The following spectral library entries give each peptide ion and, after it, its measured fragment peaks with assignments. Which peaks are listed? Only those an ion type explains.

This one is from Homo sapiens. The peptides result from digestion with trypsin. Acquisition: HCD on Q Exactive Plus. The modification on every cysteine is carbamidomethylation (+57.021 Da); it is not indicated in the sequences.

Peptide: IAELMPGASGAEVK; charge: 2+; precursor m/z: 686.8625
129.103(511) <y1-H2O>
130.087(101) <y1-NH3>
147.113(191) <y1>
155.082(82) <internal PG>
157.134(239) <a2>
185.129(555) <b2>
201.087(199) <internal AE>
201.123(72) <internal EV-CO>
215.139(126) <internal EL-CO>
216.098(109) <internal GAS>
217.137(98) <internal LM-CO>
226.119(128) <internal PGA>
229.118(68) <internal EV>
243.134(187) <internal EL>
245.132(132) <internal LM>
246.181(68) <y2>
286.177(81) <a3>
300.156(186) <internal AEV>
313.151(60) <internal PGAS>
314.171(887) <b3>
357.215(57) <y3-H2O>
408.219(104) <y9^2>
427.255(156) <b4>
428.253(163) <y4-H2O>
441.210(73) <internal PGASGA>
445.212(131) <internal AELM>
503.283(66) <y5>
590.316(89) <y6>
718.376(88) <y8>
797.415(67) <y9-H2O>
815.427(1000) <y9>
946.466(148) <y10>
Estimated confidence: near certain, 99%

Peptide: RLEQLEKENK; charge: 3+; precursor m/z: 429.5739
129.103(1000) <y1-H2O>
130.087(215) <y1-NH3>
147.113(195) <y1>
242.198(80) <a2>
244.130(61) <y2-NH3>
261.156(201) <y2>
270.193(208) <b2>
315.166(66) <y5-H2O^2>
371.240(98) <a3>
372.187(113) <y3-H2O>
381.226(59) <b3-H2O>
390.197(131) <y3>
399.236(526) <b3>
499.303(104) <a4>
500.283(88) <y4-H2O>
504.776(62) <b8-H2O^2>
510.269(68) <b4-NH3>
513.785(77) <b8^2>
518.292(144) <y4>
527.295(542) <b4>
612.385(134) <a5>
640.381(141) <b5>
647.338(120) <y5>
769.421(159) <b6>
Estimated confidence: near certain, 99%

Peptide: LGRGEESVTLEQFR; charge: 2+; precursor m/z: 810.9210
120.081(402) <F immonium>
158.093(221) <y1-NH3>
171.113(186) <b2>
175.119(1000) <y1>
201.124(209) <internal VT>
215.139(128) <internal TL>
305.161(179) <y2-NH3>
327.214(269) <b3>
450.251(368) <y3>
513.278(207) <b5>
579.292(119) <y4>
642.324(227) <b6>
692.380(114) <y5>
717.356(132) <y12-NH3^2>
801.918(496) <precursor-H2O^2>
828.420(134) <b8>
892.501(134) <y7>
929.468(136) <b9>
979.524(380) <y8>
1042.551(170) <b10>
1108.567(248) <y9>
1171.599(341) <b11>
1294.629(373) <y11>
1299.652(139) <b12>
1418.729(138) <a13>
1446.726(112) <b13>
Estimated confidence: near certain, 99%

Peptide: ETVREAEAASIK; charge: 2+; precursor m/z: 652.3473
129.103(1000) <y1-H2O>
130.087(400) <y1-NH3>
147.113(748) <y1>
173.129(105) <internal TV-CO>
201.124(86) <internal TV>
213.087(47) <b2-H2O>
260.198(211) <y2>
347.230(190) <y3>
443.717(81) <b8^2>
479.235(50) <b9^2>
489.305(62) <y5>
587.825(73) <y11^2>
643.344(228) <precursor-H2O^2>
686.345(54) <b6>
797.377(58) <b7-H2O>
815.388(143) <b7>
886.426(146) <b8>
929.467(72) <a9>
957.468(200) <b9>
1016.498(118) <a10>
1026.487(225) <b10-H2O>
1044.497(442) <b10>
1129.586(228) <a11>
1157.583(141) <b11>
Estimated confidence: near certain, 99%